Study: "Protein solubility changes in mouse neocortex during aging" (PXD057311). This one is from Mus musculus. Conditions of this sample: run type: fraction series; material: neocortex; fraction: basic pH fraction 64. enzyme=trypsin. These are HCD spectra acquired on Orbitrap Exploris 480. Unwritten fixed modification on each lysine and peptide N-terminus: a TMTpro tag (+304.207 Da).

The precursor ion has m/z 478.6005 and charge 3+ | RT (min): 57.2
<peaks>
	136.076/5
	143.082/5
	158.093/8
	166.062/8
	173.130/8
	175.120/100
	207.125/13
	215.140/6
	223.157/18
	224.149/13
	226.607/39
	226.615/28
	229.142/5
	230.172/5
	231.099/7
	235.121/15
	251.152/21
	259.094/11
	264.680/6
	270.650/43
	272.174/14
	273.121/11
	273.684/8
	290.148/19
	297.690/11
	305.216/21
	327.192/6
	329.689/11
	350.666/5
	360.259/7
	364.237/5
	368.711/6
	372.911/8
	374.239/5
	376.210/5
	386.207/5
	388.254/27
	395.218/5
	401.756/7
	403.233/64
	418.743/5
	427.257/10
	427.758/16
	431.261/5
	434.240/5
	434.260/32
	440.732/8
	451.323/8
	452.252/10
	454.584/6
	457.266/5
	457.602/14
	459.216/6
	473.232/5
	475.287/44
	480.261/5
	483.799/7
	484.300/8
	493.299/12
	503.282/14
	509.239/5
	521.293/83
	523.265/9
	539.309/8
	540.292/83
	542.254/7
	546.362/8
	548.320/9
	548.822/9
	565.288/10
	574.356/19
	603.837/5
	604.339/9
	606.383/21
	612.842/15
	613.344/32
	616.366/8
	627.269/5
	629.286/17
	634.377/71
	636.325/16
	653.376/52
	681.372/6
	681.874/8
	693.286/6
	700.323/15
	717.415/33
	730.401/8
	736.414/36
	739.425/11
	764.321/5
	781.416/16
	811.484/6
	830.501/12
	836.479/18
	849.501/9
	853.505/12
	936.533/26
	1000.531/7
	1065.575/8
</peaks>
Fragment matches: y(1)+ = 175.12, y(2)+ = 290.15, y(3)+ = 403.23, y(4)+ = 540.29, y(4)++ = 270.65, y(5)+ = 653.38, y(5)++ = 327.19, y(8)+ = 1000.53, b(1)+ = 434.26, b(2)+ = 521.29, b(3)+ = 634.38, b(4)+ = 781.42, y(1)-NH3+ = 158.09, y(2)-NH3+ = 273.12, y(3)-NH3+ = 386.21, y(4)-NH3+ = 523.27, y(6)-CH4SO+ = 736.41, y(7)-CH4SO+ = 849.50, y(8)-CH4SO+ = 936.53, b(2)-H2O+ = 503.28, b(3)-H2O+ = 616.37, b(4)-CH4SO+ = 717.42, b(5)-CH4SO+ = 830.50, a(2)+ = 493.30, a(3)+ = 606.38, prec-CH4SO+++ = 457.27, int(LH-CO) = 223.16, int(LH) = 251.15, int(LHL) = 364.24, intact tag = 305.22
Peptide: ESLM(ox)LHLDR (near certain)
Theoretical neutral mass: 1432.7669 Da | Explained intensity: 54% | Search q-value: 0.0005 | Protein: Signal-induced proliferation-associated 1-like protein 1 (Sipa1l1, Q8C0T5) | Position in protein: 468-476